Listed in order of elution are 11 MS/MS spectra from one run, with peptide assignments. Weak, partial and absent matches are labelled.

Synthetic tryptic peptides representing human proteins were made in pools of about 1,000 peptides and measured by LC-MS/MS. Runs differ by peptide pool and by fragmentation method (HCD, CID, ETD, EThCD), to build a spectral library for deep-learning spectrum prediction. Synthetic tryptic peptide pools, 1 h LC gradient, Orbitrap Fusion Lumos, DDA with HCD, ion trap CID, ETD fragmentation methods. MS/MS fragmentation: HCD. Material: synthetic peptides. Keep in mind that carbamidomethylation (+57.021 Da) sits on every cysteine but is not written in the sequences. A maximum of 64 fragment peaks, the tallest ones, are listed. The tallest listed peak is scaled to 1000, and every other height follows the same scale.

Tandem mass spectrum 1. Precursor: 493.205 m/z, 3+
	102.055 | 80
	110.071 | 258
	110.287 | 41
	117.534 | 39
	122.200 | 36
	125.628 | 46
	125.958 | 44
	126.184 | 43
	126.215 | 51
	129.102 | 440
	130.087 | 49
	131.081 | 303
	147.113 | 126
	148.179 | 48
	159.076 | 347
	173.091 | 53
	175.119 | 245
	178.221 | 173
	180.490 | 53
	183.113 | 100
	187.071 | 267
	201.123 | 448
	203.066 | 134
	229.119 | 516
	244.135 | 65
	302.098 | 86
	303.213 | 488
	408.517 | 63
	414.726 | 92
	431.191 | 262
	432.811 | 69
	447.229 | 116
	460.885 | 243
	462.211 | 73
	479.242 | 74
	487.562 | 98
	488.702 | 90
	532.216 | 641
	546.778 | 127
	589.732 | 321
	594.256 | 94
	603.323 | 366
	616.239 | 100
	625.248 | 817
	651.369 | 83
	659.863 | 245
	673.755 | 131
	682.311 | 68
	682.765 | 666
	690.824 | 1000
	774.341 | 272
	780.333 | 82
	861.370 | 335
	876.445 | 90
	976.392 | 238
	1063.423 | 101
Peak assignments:
175.119 → y1 +R
303.213 → y2 +K
244.135 → y4(2+) +SD(-h2o)
774.341 → y7 +GDD
861.370 → y8 +S
431.191 → y8(2+)
976.392 → y9 +D
488.702 → y9(2+)
1063.423 → y10 +S
532.216 → y10(2+)
589.732 → y11(2+) +D
625.248 → y12(2+) +A
682.765 → y13(2+) +D
229.119 → b2 +LD
616.239 → y12-H2O(2+)
673.755 → y13-H2O(2+)
201.123 → a2
159.076 → DA-CO internal
187.071 → DA internal
203.066 → DS internal
302.098 → DAD internal
Candidates, best first:
#1 LDADSDSGDDSD(-h2o)KR, weak, 40%
#2 LDADSDSGDDS(-h2o)DKR, very weak, 25%
#3 LDADSDSGDD(-h2o)SDKR, very weak, 10%
#4 LDADSDSGD(-h2o)DSDKR, very weak, 10%
These differ only in where the modification sits.

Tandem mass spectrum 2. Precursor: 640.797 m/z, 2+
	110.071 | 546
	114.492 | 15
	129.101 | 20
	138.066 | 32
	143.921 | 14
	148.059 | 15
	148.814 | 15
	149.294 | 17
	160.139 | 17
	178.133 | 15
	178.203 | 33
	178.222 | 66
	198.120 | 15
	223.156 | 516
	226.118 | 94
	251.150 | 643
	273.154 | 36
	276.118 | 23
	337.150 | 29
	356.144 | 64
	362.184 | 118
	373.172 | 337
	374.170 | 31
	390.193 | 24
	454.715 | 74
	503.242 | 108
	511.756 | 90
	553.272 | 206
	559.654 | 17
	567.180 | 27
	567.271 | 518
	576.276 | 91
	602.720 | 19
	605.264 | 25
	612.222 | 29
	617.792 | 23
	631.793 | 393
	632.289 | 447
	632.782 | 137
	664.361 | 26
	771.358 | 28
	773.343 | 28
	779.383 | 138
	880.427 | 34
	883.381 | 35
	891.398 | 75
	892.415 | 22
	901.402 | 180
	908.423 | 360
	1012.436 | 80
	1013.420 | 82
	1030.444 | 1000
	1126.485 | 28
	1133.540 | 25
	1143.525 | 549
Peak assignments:
148.059 → y1 +E
276.118 → y2 +Q
373.172 → y3 +P
773.343 → y6 +RDE
901.402 → y7 +Q
1030.444 → y8 +E
1143.525 → y9 +L
251.150 → b2 +HL
779.383 → b6
390.193 → b6(2+)
908.423 → b7 +E
454.715 → b7(2+)
503.242 → b8(2+) +P
1133.540 → b9 +Q
567.271 → b9(2+)
356.144 → y3-NH3
1012.436 → y8-H2O
1013.420 → y8-NH3
362.184 → b3-H2O
891.398 → b7-NH3
223.156 → a2
880.427 → a7
631.793 → precursor-H2O(2+)
632.289 → precursor-NH3(2+)
198.120 → PQ-CO internal
226.118 → PQ internal
110.071 → immonium H
374.170 → y3 isotope
632.782 → precursor-NH3(2+) isotope
892.415 → b7-NH3 isotope
Candidates, best first:
#1 HLEQRDEPQE, very strong, 99%

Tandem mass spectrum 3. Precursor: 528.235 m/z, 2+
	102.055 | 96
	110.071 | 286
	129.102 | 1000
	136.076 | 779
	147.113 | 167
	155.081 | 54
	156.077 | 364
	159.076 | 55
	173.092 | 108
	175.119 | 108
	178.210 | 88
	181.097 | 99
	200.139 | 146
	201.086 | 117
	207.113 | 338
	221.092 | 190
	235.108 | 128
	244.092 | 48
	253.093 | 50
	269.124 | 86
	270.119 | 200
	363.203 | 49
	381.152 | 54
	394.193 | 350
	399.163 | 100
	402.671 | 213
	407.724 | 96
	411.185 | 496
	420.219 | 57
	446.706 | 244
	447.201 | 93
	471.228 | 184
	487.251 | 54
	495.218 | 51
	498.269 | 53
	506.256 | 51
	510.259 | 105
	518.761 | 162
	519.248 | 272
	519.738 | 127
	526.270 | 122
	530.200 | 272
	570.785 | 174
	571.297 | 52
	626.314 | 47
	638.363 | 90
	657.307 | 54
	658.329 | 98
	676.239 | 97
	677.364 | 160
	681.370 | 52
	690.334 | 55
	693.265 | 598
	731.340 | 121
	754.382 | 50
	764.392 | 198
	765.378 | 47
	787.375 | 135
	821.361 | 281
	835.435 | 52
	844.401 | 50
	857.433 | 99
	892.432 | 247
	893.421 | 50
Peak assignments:
156.077 → y1 +H
270.119 → y2 +N
399.163 → y3 +E
530.200 → y4 +M
693.265 → y5 +Y
821.361 → y6 +K
411.185 → y6(2+)
446.706 → y7(2+) +A
235.108 → b2 +YA
363.203 → b3 +K
526.270 → b4 +Y
657.307 → b5 +M
253.093 → y2-NH3
381.152 → y3-H2O
676.239 → y5-NH3
402.671 → y6-NH3(2+)
207.113 → a2
498.269 → a4
200.139 → AK internal
244.092 → EN internal
102.055 → immonium E
110.071 → immonium H
136.076 → immonium Y
447.201 → y7(2+) isotope
Candidates, best first:
#1 YAKYMENH, very strong, 99%

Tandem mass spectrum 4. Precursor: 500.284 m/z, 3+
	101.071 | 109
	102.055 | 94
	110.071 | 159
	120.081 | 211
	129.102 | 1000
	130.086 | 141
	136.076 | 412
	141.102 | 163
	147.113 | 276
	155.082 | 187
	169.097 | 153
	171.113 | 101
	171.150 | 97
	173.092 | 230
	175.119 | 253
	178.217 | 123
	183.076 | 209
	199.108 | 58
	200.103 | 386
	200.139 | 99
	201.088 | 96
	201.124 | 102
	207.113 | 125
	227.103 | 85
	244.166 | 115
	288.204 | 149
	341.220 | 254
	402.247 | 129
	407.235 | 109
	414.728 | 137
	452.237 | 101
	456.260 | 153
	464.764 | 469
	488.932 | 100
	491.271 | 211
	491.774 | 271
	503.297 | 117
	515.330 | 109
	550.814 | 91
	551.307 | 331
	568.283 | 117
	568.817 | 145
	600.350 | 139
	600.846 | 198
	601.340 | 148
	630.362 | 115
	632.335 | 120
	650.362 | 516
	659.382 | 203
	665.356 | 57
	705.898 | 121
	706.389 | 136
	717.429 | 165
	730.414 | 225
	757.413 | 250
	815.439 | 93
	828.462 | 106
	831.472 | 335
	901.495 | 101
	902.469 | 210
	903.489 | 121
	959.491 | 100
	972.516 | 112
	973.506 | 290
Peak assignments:
175.119 → y1 +R
288.204 → y2 +L
402.247 → y3 +N
515.330 → y4 +L
630.362 → y5 +N(deam)
815.439 → y7 +GQ
902.469 → y8 +S
973.506 → y9 +A
551.307 → y10(2+) +K
600.846 → y11(2+) +V
200.103 → b2 +AQ
705.898 → y13-NH3(2+)
183.076 → b2-NH3
341.220 → LNL internal
101.071 → immonium Q
601.340 → y11(2+) isotope
706.389 → y13-NH3(2+) isotope
Candidates, best first:
#1 AQVVKASGQN(deam)LNLR, strong, 95%

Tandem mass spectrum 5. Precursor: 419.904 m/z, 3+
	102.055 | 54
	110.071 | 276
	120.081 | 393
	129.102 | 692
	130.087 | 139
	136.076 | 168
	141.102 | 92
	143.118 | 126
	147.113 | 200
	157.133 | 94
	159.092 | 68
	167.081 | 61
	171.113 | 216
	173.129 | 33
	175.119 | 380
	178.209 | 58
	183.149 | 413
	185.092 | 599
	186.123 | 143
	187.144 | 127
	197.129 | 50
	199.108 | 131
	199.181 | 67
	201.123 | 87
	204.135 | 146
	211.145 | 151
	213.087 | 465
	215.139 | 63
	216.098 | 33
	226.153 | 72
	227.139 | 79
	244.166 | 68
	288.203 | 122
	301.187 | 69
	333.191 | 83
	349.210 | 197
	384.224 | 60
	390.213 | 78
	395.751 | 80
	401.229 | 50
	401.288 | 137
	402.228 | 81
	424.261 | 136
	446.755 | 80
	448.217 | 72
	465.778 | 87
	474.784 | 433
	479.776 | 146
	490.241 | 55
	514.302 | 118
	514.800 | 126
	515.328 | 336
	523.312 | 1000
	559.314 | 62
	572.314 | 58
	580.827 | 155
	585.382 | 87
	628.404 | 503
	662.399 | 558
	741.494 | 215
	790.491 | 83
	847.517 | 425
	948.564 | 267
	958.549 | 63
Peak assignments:
175.119 → y1 +R
288.203 → y2 +I
401.288 → y3 +L
515.328 → y4 +N
662.399 → y5 +F
790.491 → y6 +K
395.751 → y6(2+)
847.517 → y7 +G
424.261 → y7(2+)
948.564 → y8 +T
474.784 → y8(2+)
523.312 → y9(2+) +P
349.210 → y9(3+)
580.827 → y10(2+) +D
213.087 → b2 +PD
465.778 → y8-H2O(2+)
514.302 → y9-H2O(2+)
514.800 → y9-NH3(2+)
572.314 → y10-NH3(2+)
185.092 → a2
171.113 → PT-CO internal
186.123 → GK internal
199.108 → PT internal
333.191 → GKF internal
384.224 → PTGK internal
390.213 → KFN internal
120.081 → immonium F
Candidates, best first:
#1 PDPTGKFNLIR, very strong, 99%

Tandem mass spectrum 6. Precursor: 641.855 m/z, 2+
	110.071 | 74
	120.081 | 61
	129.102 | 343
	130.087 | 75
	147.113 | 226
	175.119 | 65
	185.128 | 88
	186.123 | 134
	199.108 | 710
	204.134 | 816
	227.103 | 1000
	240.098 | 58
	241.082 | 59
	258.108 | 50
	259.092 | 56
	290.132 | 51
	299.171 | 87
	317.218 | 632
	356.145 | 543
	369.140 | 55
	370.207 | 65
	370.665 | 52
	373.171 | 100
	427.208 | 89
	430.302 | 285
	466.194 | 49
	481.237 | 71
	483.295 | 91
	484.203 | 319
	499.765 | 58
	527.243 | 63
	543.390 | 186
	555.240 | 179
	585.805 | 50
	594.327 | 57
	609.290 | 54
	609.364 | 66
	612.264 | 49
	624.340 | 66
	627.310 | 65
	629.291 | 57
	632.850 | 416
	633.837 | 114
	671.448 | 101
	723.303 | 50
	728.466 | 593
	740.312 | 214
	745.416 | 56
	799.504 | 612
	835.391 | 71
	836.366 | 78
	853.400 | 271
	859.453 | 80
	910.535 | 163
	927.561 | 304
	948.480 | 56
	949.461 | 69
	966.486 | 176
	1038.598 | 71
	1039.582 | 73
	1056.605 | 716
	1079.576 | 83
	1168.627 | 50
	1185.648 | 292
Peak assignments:
147.113 → y1 +K
204.134 → y2 +G
317.218 → y3 +L
430.302 → y4 +L
543.390 → y5 +L
671.448 → y6 +Q
728.466 → y7 +G
799.504 → y8 +A
927.561 → y9 +Q
1056.605 → y10 +E
1185.648 → y11 +E
227.103 → b2 +PE
356.145 → b3 +E
484.203 → b4 +Q
555.240 → b5 +A
612.264 → b6 +G
853.400 → b8 +QL
966.486 → b9 +L
1079.576 → b10 +L
129.102 → y1-H2O
130.087 → y1-NH3
186.123 → y2-H2O
910.535 → y9-NH3
1038.598 → y10-H2O
1039.582 → y10-NH3
1168.627 → y11-NH3
466.194 → b4-H2O
835.391 → b8-H2O
948.480 → b9-H2O
949.461 → b9-NH3
199.108 → a2
527.243 → a5
632.850 → precursor-H2O(2+)
240.098 → EQ-H2O internal
241.082 → EE-H2O internal
258.108 → EQ internal
259.092 → EE internal
299.171 → GQL internal
370.207 → AGQL internal
Candidates, best first:
#1 PEEQAGQLLLGK, very strong, 99%

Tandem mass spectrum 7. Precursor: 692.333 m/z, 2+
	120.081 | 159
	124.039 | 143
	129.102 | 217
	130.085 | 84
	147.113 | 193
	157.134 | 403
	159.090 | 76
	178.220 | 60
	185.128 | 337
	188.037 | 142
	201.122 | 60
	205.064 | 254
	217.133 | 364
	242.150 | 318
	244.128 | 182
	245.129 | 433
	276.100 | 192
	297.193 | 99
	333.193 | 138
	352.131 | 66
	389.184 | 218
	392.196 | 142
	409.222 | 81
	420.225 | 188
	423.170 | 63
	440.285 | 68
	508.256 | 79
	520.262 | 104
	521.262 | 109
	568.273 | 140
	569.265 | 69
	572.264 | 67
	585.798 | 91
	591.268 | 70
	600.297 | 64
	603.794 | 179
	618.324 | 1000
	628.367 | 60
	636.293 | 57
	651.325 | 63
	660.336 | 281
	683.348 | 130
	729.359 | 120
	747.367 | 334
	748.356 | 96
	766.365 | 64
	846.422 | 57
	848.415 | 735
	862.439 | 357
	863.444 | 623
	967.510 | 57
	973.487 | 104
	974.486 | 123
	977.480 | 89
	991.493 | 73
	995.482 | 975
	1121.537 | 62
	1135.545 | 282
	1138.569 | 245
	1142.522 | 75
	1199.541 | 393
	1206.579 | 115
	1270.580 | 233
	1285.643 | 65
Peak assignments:
147.113 → y1 +K
333.193 → y2 +W
420.225 → y3 +S
618.324 → y5 +PT
747.367 → y6 +E
848.415 → y7 +T
995.482 → y8 +F
1142.522 → y9 +M(ox)
1199.541 → y10 +G
1270.580 → y11 +A
185.128 → b2 +IA
242.150 → b3 +G
389.184 → b4 +M(ox)
129.102 → y1-H2O
130.085 → y1-NH3
729.359 → y6-H2O
977.480 → y8-H2O
1135.545 → y10-CH4SO
591.268 → y10-H2O(2+)
1206.579 → y11-CH4SO
157.134 → a2
660.336 → precursor-CH4SO(2+)
205.064 → GM(ox) internal
276.100 → AGM(ox) internal
352.131 → GM(ox)F internal
423.170 → AGM(ox)F internal
120.081 → immonium F
159.090 → immonium W
Candidates, best first:
#1 IAGM(ox)FTEPTSWK, very strong, 99%

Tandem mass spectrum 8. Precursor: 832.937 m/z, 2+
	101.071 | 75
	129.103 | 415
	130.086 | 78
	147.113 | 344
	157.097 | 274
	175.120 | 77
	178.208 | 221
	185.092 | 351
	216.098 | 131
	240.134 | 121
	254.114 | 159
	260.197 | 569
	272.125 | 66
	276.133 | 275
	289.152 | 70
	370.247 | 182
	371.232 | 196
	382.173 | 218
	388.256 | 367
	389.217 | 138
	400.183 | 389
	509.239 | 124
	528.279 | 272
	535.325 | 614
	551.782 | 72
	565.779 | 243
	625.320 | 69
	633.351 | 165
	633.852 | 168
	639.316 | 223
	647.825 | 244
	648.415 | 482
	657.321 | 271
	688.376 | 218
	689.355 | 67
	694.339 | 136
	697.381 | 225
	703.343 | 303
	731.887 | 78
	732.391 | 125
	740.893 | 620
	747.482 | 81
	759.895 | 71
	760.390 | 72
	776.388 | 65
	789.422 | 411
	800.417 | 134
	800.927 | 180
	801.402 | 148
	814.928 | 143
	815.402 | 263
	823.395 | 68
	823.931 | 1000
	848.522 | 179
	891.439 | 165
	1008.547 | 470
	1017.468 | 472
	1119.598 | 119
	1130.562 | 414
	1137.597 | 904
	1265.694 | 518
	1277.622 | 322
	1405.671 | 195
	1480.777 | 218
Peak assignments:
147.113 → y1 +K
260.197 → y2 +I
388.256 → y3 +Q
535.325 → y4 +F
648.415 → y5 +L
747.482 → y6 +V
848.522 → y7 +T
1008.547 → y8 +C
1137.597 → y9 +E
1265.694 → y10 +K
633.351 → y10(2+)
697.381 → y11(2+) +Q
1480.777 → y12 +S
740.893 → y12(2+)
789.422 → y13(2+) +P
185.092 → b2 +SP
272.125 → b3 +S
400.183 → b4 +Q
528.279 → b5 +K
657.321 → b6 +E
1017.468 → b9 +CTV
509.239 → b9(2+)
1130.562 → b10 +L
565.779 → b10(2+)
1277.622 → b11 +F
639.316 → b11(2+)
1405.671 → b12 +Q
703.343 → b12(2+)
129.103 → y1-H2O
130.086 → y1-NH3
370.247 → y3-H2O
371.232 → y3-NH3
1119.598 → y9-H2O
688.376 → y11-H2O(2+)
731.887 → y12-H2O(2+)
254.114 → b3-H2O
382.173 → b4-H2O
694.339 → b12-H2O(2+)
157.097 → a2
823.931 → precursor-H2O(2+)
216.098 → SQ internal
276.133 → FQ internal
389.217 → LFQ internal
101.071 → immonium Q
633.852 → y10(2+) isotope
732.391 → y12-H2O(2+) isotope
Candidates, best first:
#1 SPSQKECTVLFQIK, very strong, 99%

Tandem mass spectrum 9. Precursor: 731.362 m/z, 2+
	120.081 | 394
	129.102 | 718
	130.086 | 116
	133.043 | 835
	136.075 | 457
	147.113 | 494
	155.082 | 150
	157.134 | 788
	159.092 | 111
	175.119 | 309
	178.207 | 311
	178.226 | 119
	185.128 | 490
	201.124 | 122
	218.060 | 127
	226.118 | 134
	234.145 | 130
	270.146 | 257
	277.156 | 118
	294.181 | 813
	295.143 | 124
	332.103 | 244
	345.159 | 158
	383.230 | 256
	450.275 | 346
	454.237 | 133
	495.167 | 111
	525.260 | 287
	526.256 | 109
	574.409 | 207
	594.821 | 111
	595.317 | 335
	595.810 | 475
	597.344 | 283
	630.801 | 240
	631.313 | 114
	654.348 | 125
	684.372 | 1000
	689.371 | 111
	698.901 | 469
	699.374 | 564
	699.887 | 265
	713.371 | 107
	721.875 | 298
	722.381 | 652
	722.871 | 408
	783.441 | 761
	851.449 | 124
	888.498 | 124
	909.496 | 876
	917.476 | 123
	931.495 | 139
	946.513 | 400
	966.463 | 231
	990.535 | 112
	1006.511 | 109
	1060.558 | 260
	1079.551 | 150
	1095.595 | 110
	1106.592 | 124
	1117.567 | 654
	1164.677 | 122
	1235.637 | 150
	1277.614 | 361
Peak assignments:
147.113 → y1 +K
294.181 → y2 +F
450.275 → y4 +GV
597.344 → y5 +F
684.372 → y6 +S
783.441 → y7 +V
946.513 → y8 +Y
1060.558 → y9 +N
1117.567 → y10 +G
1277.614 → y11 +C
185.128 → b2 +AL
345.159 → b3 +C
129.102 → y1-H2O
130.086 → y1-NH3
277.156 → y2-NH3
630.801 → y11-NH3(2+)
157.134 → a2
218.060 → CG internal
332.103 → CGN internal
495.167 → CGNY internal
120.081 → immonium F
133.043 → immonium C(cam)
136.075 → immonium Y
631.313 → y11-NH3(2+) isotope
Candidates, best first:
#1 ALCGNYVSFGVFK, very strong, 99%

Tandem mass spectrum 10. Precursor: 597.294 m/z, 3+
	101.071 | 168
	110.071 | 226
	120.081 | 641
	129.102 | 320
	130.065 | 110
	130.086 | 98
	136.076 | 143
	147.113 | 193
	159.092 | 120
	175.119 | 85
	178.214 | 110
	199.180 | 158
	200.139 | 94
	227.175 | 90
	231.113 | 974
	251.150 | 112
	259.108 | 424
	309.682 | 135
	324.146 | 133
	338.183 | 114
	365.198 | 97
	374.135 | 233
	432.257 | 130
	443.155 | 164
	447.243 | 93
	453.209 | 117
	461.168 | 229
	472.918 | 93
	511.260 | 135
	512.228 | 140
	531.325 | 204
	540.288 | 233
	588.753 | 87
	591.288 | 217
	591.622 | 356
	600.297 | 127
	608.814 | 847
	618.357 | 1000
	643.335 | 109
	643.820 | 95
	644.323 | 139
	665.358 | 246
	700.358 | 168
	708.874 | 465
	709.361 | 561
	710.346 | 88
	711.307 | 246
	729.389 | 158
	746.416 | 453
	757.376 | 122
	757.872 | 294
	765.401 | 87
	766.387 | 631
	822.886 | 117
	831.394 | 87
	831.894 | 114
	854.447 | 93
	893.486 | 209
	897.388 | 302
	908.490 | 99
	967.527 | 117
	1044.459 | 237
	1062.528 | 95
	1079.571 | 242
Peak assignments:
147.113 → y1 +K
432.257 → y3 +RE
531.325 → y4 +V
618.357 → y5 +S
309.682 → y5(2+)
746.416 → y6 +Q
893.486 → y7 +F
447.243 → y7(2+)
1079.571 → y8 +W
540.288 → y8(2+)
608.814 → y9(2+) +H
665.358 → y10(2+) +L
708.874 → y11(2+) +S
472.918 → y11(3+)
766.387 → y12(2+) +D
511.260 → y12(3+)
259.108 → b2 +E(-h2o)F
374.135 → b3 +D
461.168 → b4 +S
711.307 → b6 +LH
897.388 → b7 +W
1044.459 → b8 +F
129.102 → y1-H2O
130.086 → y1-NH3
729.389 → y6-NH3
365.198 → y6-NH3(2+)
1062.528 → y8-NH3
600.297 → y9-NH3(2+)
700.358 → y11-NH3(2+)
757.376 → y12-H2O(2+)
443.155 → b4-H2O
231.113 → a2
591.288 → precursor-H2O(3+)
591.622 → precursor-NH3(3+)
251.150 → LH internal
324.146 → HW internal
338.183 → SLH internal
453.209 → DSLH internal
101.071 → immonium Q
110.071 → immonium H
120.081 → immonium F
159.092 → immonium W
Candidates, best first:
#1 E(-h2o)FDSLHWFQSVREK, weak, 55%
#2 EFD(-h2o)SLHWFQSVREK, very weak, 35%
These differ only in where the modification sits.

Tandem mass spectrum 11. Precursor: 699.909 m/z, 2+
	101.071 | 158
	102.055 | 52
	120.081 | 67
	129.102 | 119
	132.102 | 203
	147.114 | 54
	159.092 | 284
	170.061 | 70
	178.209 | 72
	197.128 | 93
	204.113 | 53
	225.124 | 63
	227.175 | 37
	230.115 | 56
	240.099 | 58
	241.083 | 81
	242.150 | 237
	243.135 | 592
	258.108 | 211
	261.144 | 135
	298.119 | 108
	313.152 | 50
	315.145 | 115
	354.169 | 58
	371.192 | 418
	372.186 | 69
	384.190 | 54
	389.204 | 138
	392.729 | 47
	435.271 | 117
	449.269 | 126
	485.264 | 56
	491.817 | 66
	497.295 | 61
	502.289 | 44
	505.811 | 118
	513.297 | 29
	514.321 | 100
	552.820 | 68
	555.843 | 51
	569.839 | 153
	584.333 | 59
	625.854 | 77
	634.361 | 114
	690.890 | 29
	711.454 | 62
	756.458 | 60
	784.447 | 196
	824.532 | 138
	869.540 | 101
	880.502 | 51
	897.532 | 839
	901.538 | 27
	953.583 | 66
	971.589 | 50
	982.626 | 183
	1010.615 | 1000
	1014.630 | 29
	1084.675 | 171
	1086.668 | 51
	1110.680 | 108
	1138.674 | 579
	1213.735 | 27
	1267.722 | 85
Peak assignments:
132.102 → y1 +L
261.144 → y2 +E
389.204 → y3 +Q
502.289 → y4 +L
971.589 → y8
1084.675 → y9 +L
315.145 → b2 +WQ
584.333 → b4 +LR
784.447 → b6 +SL
392.729 → b6(2+)
897.532 → b7 +L
449.269 → b7(2+)
1010.615 → b8 +L
505.811 → b8(2+)
1138.674 → b9 +Q
569.839 → b9(2+)
1267.722 → b10 +E
634.361 → b10(2+)
243.135 → y2-H2O
371.192 → y3-H2O
485.264 → y4-NH3
953.583 → y8-H2O
298.119 → b2-NH3
880.502 → b7-NH3
497.295 → b8-NH3(2+)
625.854 → b10-NH3(2+)
756.458 → a6
869.540 → a7
982.626 → a8
1110.680 → a9
227.175 → LL internal
230.115 → QE-CO internal
240.099 → QE-H2O internal
242.150 → QL internal
258.108 → QE internal
101.071 → immonium Q
102.055 → immonium E
159.092 → immonium W
Candidates, best first:
#1 WQLRSLLLQEL, very strong, 99%